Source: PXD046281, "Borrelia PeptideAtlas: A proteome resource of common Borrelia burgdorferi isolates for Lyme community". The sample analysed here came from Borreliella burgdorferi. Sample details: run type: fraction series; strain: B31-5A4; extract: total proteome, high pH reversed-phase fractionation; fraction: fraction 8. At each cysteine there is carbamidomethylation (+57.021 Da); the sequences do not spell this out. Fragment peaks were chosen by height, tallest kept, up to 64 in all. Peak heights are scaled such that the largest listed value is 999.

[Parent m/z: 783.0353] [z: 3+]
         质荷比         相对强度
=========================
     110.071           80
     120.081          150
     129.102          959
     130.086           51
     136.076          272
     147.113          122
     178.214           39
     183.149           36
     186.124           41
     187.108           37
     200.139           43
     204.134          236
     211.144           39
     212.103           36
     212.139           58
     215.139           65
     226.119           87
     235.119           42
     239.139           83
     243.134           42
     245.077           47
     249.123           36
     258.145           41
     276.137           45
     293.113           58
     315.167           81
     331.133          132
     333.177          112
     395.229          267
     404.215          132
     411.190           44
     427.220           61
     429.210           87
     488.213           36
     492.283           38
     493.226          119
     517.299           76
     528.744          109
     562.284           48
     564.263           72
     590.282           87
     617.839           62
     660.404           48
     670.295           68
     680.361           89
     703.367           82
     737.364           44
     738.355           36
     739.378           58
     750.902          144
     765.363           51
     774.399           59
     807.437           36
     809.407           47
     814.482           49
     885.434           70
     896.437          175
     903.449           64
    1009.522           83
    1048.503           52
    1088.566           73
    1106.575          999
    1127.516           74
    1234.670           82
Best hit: [+42.0106]-WDET[+79.9663]KIAM[+15.9949]KPLSEYLAEGK, probability 0.50; alternatively [+42.0106]-W[+15.9949]DET[+79.9663]KIAMKPLSEYLAEGK, probability 0.45
The peaks do not settle the modification site.
Measured neutral mass: 2346.084 Da
Explained peaks, taking the likeliest candidate:
y1-H2O	129.10
y1-NH3	130.09
imm(Y)	136.08
y1	147.11
internal PL-CO	183.15
y2-H2O	186.12
y2-NH3	187.11
y2	204.13
internal PL	211.14
internal DE	245.08
internal M[+15.9949]K	276.14
internal EY	293.11
y3-H2O	315.17
y3	333.18
y4	404.22
internal PLSE	427.22
internal LSEY	493.23
y5	517.30
internal PLSEY	590.28
y11++	617.84
y6	680.36
internal PLSEYL	703.37
y7	809.41
y8	896.44
y9	1009.52
y10-H2O	1088.57
y10	1106.58
y11	1234.67